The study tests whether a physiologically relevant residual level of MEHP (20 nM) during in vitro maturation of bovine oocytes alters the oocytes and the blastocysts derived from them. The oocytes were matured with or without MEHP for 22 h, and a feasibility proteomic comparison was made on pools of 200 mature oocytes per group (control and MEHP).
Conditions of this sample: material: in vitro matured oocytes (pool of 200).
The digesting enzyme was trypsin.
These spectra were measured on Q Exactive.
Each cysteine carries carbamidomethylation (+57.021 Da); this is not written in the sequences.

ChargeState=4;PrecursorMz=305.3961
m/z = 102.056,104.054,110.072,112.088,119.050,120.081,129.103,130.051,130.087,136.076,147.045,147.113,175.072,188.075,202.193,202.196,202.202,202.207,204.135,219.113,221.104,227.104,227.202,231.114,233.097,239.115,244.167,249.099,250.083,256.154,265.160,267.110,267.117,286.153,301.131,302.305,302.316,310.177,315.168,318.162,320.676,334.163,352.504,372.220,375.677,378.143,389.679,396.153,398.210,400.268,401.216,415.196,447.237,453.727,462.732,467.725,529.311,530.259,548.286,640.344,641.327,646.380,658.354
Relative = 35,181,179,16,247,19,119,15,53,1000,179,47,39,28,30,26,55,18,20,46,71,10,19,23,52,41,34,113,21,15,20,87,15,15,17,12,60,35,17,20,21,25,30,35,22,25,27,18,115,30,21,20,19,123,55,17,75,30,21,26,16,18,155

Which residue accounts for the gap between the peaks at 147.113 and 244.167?
Taking the difference yields 97.054, in agreement with proline (P), residue mass 97.053.

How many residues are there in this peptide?
Length: 9 residues.

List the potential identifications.
YMEHEERPK (0.99)

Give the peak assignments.
102.056 is imm. E; 104.054 is imm. M; 110.072 is imm. H; 112.088 is imm. R-NH3; 129.103 is y1-H2O; 130.087 is y1-NH3; 136.076 is imm. Y; 147.113 is y1; 239.115 is int EH-CO; 244.167 is y2; 249.099 is int EH-H2O; 256.154 is y4-H2O 2+; 265.160 is y4 2+; 267.110 is int EH; 267.117 is a2; 286.153 is int ER; 320.676 is y5-H2O 2+; 352.504 is y8 3+; 378.143 is int EHE-H2O; 396.153 is int EHE; 398.210 is y6 2+; 400.268 is y3; 415.196 is int EER; 453.727 is y7-H2O 2+; 462.732 is y7 2+; 529.311 is y4; 640.344 is y5-H2O; 641.327 is y5-NH3; 658.354 is y5